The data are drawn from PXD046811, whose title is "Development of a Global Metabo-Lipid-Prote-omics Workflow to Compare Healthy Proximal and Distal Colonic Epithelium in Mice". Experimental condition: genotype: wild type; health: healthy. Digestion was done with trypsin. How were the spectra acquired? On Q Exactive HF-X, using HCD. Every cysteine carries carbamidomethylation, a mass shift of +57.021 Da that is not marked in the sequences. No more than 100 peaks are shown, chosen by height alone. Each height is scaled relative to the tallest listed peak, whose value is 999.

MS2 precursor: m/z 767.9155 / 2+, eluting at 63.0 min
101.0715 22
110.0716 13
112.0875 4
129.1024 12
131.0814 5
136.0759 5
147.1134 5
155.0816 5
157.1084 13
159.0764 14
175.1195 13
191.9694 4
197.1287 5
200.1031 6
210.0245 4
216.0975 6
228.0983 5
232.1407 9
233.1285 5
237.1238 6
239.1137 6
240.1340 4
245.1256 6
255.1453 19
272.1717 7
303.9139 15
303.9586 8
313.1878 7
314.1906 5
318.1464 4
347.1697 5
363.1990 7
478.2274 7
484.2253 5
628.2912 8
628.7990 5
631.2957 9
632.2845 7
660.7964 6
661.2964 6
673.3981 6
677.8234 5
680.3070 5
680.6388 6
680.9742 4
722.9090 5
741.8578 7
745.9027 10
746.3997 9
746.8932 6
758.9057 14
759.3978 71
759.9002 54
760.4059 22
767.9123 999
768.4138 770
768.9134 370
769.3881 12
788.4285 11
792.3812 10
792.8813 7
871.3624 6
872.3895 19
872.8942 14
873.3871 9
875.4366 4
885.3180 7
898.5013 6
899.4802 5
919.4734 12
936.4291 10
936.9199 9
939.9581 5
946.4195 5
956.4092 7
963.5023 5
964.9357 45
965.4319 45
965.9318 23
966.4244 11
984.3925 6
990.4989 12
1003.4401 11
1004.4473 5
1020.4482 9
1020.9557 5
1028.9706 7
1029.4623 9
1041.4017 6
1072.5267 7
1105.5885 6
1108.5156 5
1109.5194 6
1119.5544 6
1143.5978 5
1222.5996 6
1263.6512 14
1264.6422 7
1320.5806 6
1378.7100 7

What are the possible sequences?
RCLYASVLTAQPR (very high)

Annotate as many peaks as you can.
imm(Q)	101.0715
imm(R-17)	112.0875
imm(Y)	136.0759
y1-18	157.1084
y1	175.1195
y2-17	255.1453
y2	272.1717
p-18^2	758.9057
p-17^2	759.3978
p-17^2 M+1	759.9002
p-17^2 M+2	760.4059
p^2	767.9123
p^2 M+1	768.4138
p^2 M+2	768.9134
b8	963.5023
y10	1105.5885
b11	1263.6512
y12	1378.7100

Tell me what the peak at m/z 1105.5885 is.
The ion y10 accounts for m/z 1105.5885: the last 10 residues (YASVLTAQPR), charge 1+.

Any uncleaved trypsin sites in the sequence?
Yes; the enzyme missed 1, after R1.